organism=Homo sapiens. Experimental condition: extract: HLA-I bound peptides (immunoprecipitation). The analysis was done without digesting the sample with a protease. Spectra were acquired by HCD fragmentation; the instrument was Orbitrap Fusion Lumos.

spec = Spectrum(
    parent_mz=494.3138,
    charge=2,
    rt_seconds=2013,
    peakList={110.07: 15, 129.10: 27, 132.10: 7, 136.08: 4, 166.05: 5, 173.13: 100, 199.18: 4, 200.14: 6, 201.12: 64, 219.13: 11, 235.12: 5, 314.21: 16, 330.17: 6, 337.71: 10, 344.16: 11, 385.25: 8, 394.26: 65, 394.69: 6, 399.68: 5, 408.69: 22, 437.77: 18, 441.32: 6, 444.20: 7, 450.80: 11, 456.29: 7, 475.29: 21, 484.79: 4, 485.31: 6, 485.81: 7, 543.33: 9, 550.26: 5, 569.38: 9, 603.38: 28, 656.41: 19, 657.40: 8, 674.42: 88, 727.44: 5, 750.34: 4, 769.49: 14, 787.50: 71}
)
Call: SLIAKKQSL
Posterior probability: 99%
PTMs: none | Elemental formula: C44H82N12O13 | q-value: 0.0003 | Source protein: 1-phosphatidylinositol 3-phosphate 5-kinase (PIKFYVE, Q9Y2I7) | Organism: Homo sapiens | Neutral mass: 986.613 Da
Marked peaks: 132.10 y1; 173.13 a2; 200.14 int(AK); 201.12 b2; 219.13 y2; 314.21 b3; 330.17 y3-NH3; 337.71 y6^2; 385.25 b4; 394.26 y7^2; 441.32 int(IAKK); 450.80 y8^2; 456.29 int(AKKQ); 475.29 y4; 603.38 y5; 656.41 y6-H2O; 674.42 y6; 769.49 b7; 787.50 y7